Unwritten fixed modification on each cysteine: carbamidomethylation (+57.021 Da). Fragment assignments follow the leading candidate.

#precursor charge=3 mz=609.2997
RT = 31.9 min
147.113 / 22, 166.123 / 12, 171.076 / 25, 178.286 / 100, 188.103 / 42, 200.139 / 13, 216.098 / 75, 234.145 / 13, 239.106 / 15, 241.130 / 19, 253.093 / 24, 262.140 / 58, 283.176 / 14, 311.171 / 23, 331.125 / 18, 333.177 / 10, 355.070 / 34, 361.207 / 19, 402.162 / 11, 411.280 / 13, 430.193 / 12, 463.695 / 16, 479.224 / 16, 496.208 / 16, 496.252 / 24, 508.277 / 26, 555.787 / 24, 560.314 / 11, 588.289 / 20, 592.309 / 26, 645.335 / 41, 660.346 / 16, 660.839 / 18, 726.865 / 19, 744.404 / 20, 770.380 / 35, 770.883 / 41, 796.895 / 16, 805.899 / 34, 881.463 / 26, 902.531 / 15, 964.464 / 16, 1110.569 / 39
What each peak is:
m/z 147.113: y1 +K
m/z 262.140: y2 +D
m/z 361.207: y3 +V
m/z 508.277: y4 +F
m/z 645.335: y5 +H
m/z 744.404: y6 +V
m/z 881.463: y7 +H
m/z 1110.569: y9 +TQ
m/z 555.787: y9²⁺
m/z 726.865: y12²⁺ +DQV
m/z 770.380: y13²⁺ +S
m/z 805.899: y14²⁺ +A
m/z 216.098: b2 +NT
m/z 660.346: y11-H2O²⁺
m/z 660.839: y11-NH3²⁺
m/z 796.895: y14-H2O²⁺
m/z 188.103: a2
m/z 331.125: SDQ internal
m/z 402.162: ASDQ internal
m/z 430.193: SDQV internal
m/z 770.883: y13²⁺+i
Proposed sequence: NTASDQVTQHVHFVDK
Match probability: 0.99
Precursor mass error: +1.0 ppm | Explained intensity: 56% | Backbone bonds with an ion: 11 of 15 | Protein: ATP-dependent RNA helicase RhlE (rhlE, P25888) | Taxon: Escherichia coli | Precursor neutral mass: 1824.877 Da

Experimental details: The biological material was derived from Escherichia coli. Experimental condition: run type: fraction series; strain: K12; material: affinity pull-down eluate from cell lysate; genotype: SPA-tagged rpoB; treatment: anti-FLAG pull-down, bait RpoB; extract: sulfo-SDA crosslinked tryptic peptides, peptide size exclusion fraction; fraction: SEC fraction 10. Digestion of the proteins employed trypsin. What were the spectra measured on? Orbitrap Fusion Lumos.